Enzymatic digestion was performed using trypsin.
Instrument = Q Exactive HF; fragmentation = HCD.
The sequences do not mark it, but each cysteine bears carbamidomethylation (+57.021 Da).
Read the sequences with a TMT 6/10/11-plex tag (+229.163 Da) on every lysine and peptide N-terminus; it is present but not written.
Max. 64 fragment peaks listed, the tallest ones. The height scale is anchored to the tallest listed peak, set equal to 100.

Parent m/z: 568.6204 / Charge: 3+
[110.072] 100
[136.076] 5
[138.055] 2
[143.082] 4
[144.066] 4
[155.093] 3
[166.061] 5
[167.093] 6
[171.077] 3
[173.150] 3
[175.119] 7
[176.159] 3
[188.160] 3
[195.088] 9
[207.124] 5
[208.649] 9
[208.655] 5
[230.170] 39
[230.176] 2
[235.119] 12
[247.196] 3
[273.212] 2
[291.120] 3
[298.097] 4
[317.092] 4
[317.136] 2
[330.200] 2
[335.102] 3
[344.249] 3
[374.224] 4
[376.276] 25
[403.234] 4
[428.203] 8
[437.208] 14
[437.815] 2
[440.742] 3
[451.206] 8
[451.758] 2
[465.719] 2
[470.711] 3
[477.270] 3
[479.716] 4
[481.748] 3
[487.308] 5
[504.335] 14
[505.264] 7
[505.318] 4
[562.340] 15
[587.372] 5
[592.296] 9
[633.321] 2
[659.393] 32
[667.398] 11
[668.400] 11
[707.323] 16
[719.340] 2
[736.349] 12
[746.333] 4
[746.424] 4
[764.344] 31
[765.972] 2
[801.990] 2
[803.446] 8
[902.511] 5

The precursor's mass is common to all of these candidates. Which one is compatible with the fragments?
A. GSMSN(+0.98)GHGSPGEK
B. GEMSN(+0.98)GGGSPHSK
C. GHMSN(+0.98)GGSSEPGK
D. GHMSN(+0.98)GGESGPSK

Choice A (GSMSN(+0.98)GHGSPGEK). b and y ions matched: 14 for A, 1 for B, 5 for C and 1 for D.

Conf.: 99%
Fragment matches:
110.072  H immonium
230.170  cleaved tag
659.393  y4
764.344  b6
376.276  y1
707.323  b5
562.340  y3
736.349  a6
592.296  b4
195.088  internal-GH
803.446  y6
451.206  b7 2+
505.264  b3
167.093  internal-GH-CO
487.308  y2-H2O
374.224  b2
746.424  y5
479.716  b8 2+
505.318  y2
746.333  b6-H2O
477.270  a3
470.711  b8-H2O 2+
330.200  y4 2+